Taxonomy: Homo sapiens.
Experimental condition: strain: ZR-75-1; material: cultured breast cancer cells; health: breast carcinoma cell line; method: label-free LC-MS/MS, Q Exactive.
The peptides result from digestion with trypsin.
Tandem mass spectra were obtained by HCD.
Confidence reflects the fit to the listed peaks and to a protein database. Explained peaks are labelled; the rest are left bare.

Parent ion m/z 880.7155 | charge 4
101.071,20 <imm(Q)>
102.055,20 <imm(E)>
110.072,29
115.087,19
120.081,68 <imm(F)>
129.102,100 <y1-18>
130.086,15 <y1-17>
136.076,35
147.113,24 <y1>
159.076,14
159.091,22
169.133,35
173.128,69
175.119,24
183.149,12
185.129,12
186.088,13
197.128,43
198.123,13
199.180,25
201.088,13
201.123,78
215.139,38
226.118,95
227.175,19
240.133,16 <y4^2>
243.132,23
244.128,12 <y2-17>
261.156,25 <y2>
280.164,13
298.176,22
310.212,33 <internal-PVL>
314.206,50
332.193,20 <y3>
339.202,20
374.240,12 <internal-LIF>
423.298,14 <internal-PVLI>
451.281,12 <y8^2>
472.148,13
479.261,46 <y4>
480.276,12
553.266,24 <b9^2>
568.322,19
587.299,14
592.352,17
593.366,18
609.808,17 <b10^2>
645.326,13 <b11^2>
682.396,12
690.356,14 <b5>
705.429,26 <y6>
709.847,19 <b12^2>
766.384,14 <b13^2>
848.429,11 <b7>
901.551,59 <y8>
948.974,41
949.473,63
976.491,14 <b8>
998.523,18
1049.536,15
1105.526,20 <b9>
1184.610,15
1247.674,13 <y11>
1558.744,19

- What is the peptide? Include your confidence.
  KRFEETGQELAELLEEEKLSC(cam)VPVLIFANK, probability 0.99

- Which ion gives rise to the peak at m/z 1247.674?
  The peak at m/z 1247.674 is assigned to y11, which represents the last 11 residues (SCVPVLIFANK), charge 1+.

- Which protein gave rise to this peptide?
  ADP-ribosylation factor-like protein 3 (ARL3, P36405), residues 98 to 127.

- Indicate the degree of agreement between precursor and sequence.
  -0.1 ppm, based on a calculated m/z of 880.7155.